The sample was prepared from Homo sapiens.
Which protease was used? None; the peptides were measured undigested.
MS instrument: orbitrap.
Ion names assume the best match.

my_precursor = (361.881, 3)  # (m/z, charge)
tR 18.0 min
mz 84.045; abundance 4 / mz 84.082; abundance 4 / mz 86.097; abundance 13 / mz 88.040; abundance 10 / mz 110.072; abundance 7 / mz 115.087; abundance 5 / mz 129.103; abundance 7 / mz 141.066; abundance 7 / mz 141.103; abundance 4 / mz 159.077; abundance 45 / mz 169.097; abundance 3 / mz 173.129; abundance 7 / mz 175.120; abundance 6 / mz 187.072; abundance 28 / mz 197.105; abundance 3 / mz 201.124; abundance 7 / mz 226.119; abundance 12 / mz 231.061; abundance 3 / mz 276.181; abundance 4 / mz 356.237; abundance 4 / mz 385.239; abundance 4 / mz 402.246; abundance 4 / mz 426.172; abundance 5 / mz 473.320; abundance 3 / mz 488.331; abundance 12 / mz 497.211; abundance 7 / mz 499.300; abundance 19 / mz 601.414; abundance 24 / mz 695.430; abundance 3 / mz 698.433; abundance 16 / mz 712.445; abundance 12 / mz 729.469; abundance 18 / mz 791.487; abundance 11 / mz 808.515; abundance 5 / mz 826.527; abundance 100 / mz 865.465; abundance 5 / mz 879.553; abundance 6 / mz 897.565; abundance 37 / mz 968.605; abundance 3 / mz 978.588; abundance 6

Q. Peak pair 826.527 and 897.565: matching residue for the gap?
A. Taking the difference yields 71.038, in agreement with alanine (A), residue mass 71.037.

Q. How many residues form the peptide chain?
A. 10 residues.

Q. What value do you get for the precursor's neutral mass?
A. Multiplying (m/z − 1.00728) by 3 gives a neutral mass of 1082.621 Da.

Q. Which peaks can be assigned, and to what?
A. 488.33: y4 | 601.41: y5 | 729.47: y6 | 826.53: y7 | 276.18: y7³⁺ | 897.57: y8 | 968.61: y9 | 187.07: b2 | 129.10: y1-H2O | 712.45: y6-NH3 | 88.04: a1 | 159.08: a2 | 141.10: int(AP-CO) | 169.10: int(AP) | 226.12: int(PQ) | 84.05: immonium Q-NH3 | 84.08: immonium K-NH3 | 86.10: immonium L/I

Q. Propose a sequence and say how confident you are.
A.
1) DAAPQLGKRK, 0.99